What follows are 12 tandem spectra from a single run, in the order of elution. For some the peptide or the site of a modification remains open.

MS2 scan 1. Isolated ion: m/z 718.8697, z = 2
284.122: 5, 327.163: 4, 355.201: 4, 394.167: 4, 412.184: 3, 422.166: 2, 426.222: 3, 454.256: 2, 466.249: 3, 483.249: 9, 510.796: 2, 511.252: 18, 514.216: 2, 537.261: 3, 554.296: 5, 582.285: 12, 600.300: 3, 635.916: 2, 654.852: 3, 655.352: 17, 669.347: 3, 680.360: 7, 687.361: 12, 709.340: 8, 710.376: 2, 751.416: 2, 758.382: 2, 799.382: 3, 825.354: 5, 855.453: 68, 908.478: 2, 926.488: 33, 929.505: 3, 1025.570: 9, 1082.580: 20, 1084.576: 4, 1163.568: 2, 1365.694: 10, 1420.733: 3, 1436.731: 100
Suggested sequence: AGPEGVAPAPEGEKK (confidence 99%)
Matched intensity: 75% | Cleavages seen: 7 of 14
Peak identities:
m/z 687.361: y6
m/z 855.453: y8 +PA
m/z 926.488: y9 +A
m/z 1025.570: y10 +V
m/z 1082.580: y11 +G
m/z 654.852: y13 2+ +PE
m/z 1365.694: y14 +G
m/z 412.184: b5
m/z 511.252: b6 +V
m/z 582.285: b7 +A
m/z 669.347: y6-H2O
m/z 908.478: y9-H2O
m/z 394.167: b5-H2O
m/z 1436.731: precursor
m/z 284.122: GPE internal

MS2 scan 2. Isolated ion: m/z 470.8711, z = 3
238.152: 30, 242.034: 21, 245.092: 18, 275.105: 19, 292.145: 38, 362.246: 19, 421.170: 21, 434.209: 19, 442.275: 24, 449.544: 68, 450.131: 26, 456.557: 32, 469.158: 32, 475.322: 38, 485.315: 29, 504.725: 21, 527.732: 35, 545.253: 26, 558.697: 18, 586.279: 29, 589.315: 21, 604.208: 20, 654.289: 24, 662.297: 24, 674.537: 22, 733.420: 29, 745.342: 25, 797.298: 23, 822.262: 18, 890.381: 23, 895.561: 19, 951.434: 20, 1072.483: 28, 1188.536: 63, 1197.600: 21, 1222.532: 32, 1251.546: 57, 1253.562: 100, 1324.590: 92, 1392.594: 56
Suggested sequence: SAYQEAM[Oxidation]DISKK, carrying an aluminium ion in place of three protons (+23.958 Da) at an undetermined site (confidence 40%); alternatively other (confidence 60%)
Peak identities:
m/z 362.246: y3 +SKK
m/z 475.322: y4 +I
m/z 545.253: y9 2+
m/z 662.297: y11 2+ +AY
m/z 797.298: b7
m/z 449.544: precursor-CH4SO 3+

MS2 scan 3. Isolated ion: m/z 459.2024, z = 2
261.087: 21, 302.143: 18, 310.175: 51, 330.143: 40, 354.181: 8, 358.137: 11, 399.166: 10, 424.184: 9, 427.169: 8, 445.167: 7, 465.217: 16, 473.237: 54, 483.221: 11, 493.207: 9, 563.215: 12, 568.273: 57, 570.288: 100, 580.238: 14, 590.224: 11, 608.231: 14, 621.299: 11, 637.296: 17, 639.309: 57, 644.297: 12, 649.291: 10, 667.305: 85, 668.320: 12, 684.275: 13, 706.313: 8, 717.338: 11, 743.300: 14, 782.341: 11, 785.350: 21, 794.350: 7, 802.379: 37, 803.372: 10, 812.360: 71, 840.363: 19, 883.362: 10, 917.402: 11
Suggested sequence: DYS[Dehydrated]PYYK (confidence 90%)
Matched intensity: 50% | Cleavages seen: 5 of 6
Peak identities:
m/z 310.175: y2 +YK
m/z 473.237: y3 +Y
m/z 570.288: y4 +P
m/z 639.309: y5 +S[Dehydrated]
m/z 802.379: y6 +Y
m/z 445.167: b4
m/z 608.231: b5 +Y
m/z 621.299: y5-H2O
m/z 785.350: y6-NH3
m/z 261.087: b2-H2O
m/z 590.224: b5-H2O
m/z 580.238: a5
m/z 917.402: precursor
m/z 330.143: YS[Dehydrated]P internal
m/z 424.184: PYY internal
m/z 493.207: YS[Dehydrated]PY internal

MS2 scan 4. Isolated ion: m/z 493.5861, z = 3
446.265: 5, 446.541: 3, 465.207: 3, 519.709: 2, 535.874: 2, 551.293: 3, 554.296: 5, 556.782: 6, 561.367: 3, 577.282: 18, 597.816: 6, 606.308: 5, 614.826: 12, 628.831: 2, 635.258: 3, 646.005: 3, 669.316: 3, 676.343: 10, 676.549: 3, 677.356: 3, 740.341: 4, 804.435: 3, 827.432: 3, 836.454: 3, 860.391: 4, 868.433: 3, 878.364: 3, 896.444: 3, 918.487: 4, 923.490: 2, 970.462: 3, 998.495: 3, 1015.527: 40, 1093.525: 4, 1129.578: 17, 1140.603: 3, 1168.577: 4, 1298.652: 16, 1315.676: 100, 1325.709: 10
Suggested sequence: YSVNPNKVDDLSK (confidence 99%)
Matched intensity: 71% | Cleavages seen: 8 of 12
Peak identities:
m/z 577.282: y5
m/z 676.343: y6 +V
m/z 804.435: y7 +K
m/z 918.487: y8 +N
m/z 1015.527: y9 +P
m/z 1129.578: y10 +N
m/z 614.826: y11 2+ +V
m/z 1315.676: y12 +S
m/z 998.495: y9-NH3
m/z 556.782: y10-NH3 2+
m/z 606.308: y11-NH3 2+
m/z 1298.652: y12-NH3
m/z 669.316: PNKVDD internal

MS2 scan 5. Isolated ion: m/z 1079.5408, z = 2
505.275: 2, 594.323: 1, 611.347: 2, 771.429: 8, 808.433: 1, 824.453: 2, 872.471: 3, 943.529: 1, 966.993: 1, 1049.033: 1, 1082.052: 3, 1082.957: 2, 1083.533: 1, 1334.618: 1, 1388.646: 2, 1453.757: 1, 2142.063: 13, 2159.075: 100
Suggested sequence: QVVGQVNVEM[Oxidation]DATPGIDLTR (confidence 90%)
Matched intensity: 13% | Cleavages seen: 5 of 19
Peak identities:
m/z 771.429: y7
m/z 872.471: y8 +T
m/z 943.529: y9 +A
m/z 1334.618: y12 +EM[Oxidation]D
m/z 611.347: b6
m/z 824.453: b8 +NV
m/z 594.323: b6-NH3

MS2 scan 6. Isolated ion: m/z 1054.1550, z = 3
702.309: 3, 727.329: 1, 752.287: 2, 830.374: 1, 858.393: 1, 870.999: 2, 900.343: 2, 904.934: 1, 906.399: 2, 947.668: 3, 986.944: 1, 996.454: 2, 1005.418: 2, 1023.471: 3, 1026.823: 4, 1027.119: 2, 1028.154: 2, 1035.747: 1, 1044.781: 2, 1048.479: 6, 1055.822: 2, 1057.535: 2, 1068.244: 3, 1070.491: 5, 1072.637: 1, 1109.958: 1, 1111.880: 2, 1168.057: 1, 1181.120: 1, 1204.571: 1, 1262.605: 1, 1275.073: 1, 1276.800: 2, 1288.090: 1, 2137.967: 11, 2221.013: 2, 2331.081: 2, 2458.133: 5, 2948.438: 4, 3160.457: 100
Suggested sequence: IVTM[Oxidation]DSNFVPVNDKYSM[Dioxidation]VELQDPNSNR (confidence 35%); alternatively other (confidence 65%)
Peak identities:
m/z 702.309: y6
m/z 830.374: y7 +Q
m/z 2137.967: y18
m/z 1023.471: b9
m/z 2331.081: b20
m/z 906.399: b8-H2O
m/z 904.934: b16-H2O 2+
m/z 986.944: b17-NH3 2+
m/z 1048.479: precursor-NH3 3+

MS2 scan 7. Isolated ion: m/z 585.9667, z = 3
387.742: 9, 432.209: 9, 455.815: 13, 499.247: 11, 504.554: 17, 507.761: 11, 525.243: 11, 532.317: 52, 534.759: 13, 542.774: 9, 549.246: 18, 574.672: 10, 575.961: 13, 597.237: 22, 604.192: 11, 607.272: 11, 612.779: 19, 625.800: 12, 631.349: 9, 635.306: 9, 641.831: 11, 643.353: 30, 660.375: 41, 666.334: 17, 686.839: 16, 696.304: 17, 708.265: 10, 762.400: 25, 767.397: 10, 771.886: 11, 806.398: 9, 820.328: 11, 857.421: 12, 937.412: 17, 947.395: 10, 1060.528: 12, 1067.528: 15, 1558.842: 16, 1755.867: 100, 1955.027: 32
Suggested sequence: KSVEEVASEIQPFLR with an aluminium ion in place of three protons (+23.958 Da); the site is not settled (confidence 40%); alternatively other (confidence 60%)
Peak identities:
m/z 532.317: y4
m/z 660.375: y5 +Q
m/z 597.237: b5
m/z 696.304: b6 +V
m/z 612.779: b11 2+
m/z 643.353: y5-NH3
m/z 1755.867: precursor

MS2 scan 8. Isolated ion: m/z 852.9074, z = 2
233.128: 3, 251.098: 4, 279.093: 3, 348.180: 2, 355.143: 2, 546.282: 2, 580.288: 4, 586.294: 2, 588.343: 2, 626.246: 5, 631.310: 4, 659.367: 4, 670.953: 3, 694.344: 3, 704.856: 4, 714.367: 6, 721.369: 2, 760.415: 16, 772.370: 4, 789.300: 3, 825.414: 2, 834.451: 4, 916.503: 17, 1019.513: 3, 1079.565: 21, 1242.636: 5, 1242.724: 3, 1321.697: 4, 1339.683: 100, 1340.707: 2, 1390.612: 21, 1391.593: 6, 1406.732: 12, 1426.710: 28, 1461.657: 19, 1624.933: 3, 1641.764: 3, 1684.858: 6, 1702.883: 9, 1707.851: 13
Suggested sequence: DYSPYYK[Formyl]TIEELR (confidence 90%)
Matched intensity: 59% | Cleavages seen: 8 of 12
Peak identities:
m/z 546.282: y4
m/z 659.367: y5 +I
m/z 760.415: y6 +T
m/z 916.503: y7 +K[Formyl]
m/z 1079.565: y8 +Y
m/z 1242.636: y9 +Y
m/z 1339.683: y10 +P
m/z 1426.710: y11 +S
m/z 279.093: b2 +DY
m/z 626.246: b5 +SPY
m/z 789.300: b6 +Y
m/z 704.856: y11-H2O 2+
m/z 251.098: a2

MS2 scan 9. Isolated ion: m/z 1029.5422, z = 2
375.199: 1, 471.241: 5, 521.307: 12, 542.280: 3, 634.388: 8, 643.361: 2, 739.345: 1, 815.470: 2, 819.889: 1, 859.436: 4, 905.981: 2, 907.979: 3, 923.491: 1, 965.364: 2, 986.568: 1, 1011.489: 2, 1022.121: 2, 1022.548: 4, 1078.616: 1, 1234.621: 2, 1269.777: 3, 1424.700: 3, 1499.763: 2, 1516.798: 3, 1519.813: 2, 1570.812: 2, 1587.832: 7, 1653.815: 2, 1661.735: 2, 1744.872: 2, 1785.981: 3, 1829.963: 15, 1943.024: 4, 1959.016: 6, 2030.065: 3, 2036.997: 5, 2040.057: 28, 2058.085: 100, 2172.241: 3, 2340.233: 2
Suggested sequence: VELEAKVD[Dehydrated]SLNDEINFLK (confidence 10%); alternatively VELEAKVDSLND[Dehydrated]EINFLK (confidence 10%); alternatively VELEAKVDSLNDE[Dehydrated]INFLK (confidence 10%); alternatively VELEAKVDS[Dehydrated]LNDEINFLK (confidence 5%); alternatively other (confidence 65%)
The doubt is over which residue is modified.
Peak identities for the first candidate:
m/z 521.307: y4
m/z 634.388: y5 +I
m/z 1516.798: y13
m/z 1587.832: y14 +A
m/z 1829.963: y16 +LE
m/z 1959.016: y17 +E
m/z 471.241: b4
m/z 542.280: b5 +A
m/z 1424.700: b13
m/z 1499.763: y13-NH3
m/z 1570.812: y14-NH3
m/z 375.199: INF internal

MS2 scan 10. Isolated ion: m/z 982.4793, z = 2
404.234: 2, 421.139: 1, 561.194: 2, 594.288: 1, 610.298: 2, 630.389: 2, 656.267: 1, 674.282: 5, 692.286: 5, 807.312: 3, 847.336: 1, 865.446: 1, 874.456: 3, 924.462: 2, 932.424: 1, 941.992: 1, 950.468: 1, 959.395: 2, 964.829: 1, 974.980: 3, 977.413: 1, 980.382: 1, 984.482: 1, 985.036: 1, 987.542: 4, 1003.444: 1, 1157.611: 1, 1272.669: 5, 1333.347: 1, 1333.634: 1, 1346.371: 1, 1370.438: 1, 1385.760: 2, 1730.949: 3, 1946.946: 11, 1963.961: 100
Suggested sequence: SM[Oxidation]GEGTIN[Deamidated]GLLDELLQTR (confidence 90%)
Matched intensity: 75% | Cleavages seen: 8 of 17
Peak identities:
m/z 630.389: y5
m/z 874.456: y7 +DE
m/z 987.542: y8 +L
m/z 1272.669: y11 +N[Deamidated]GL
m/z 1385.760: y12 +I
m/z 865.446: y16 2+
m/z 421.139: b4
m/z 692.286: b7 +GTI
m/z 807.312: b8 +N[Deamidated]
m/z 977.413: b10 +GL
m/z 561.194: b6-H2O
m/z 674.282: b7-H2O
m/z 1963.961: precursor

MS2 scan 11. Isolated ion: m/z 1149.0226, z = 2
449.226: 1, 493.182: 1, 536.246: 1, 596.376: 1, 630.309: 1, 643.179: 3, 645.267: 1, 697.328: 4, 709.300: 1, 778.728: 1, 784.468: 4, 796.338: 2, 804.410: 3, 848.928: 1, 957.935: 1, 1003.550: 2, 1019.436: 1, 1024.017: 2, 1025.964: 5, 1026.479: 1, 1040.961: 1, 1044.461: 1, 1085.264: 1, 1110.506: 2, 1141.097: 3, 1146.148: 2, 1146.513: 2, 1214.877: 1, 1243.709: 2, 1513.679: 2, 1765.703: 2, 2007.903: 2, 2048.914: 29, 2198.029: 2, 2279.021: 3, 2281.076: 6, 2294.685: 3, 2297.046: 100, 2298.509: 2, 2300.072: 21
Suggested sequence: TFPGFFSP[Oxidation]M[Oxidation]LGEFVSETESR (confidence 35%); alternatively other (confidence 65%)
Peak identities:
m/z 1513.679: y13
m/z 2048.914: y18
m/z 697.328: b6
m/z 1044.461: b9 +SP[Oxidation]M[Oxidation]
m/z 2297.046: precursor

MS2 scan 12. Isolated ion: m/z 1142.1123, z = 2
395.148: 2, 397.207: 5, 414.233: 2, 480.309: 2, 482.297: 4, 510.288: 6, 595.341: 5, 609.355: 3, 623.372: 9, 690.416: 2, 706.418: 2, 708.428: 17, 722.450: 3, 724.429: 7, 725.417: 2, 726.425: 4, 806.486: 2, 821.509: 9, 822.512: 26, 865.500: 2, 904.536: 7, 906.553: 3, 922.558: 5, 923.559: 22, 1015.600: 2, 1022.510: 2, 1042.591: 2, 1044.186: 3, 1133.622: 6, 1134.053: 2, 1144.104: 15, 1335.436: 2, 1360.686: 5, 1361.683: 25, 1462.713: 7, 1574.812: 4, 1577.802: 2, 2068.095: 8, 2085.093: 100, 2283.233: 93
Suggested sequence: unknown

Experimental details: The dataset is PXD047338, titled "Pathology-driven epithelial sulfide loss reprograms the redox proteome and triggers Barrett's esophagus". The sample material stems from Homo sapiens. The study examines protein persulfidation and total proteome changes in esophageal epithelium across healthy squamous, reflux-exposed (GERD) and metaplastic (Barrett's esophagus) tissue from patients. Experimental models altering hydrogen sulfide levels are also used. Conditions of this sample: material: esophageal biopsy. Proteins were digested with trypsin. Instrument of acquisition: timsTOF Pro 2.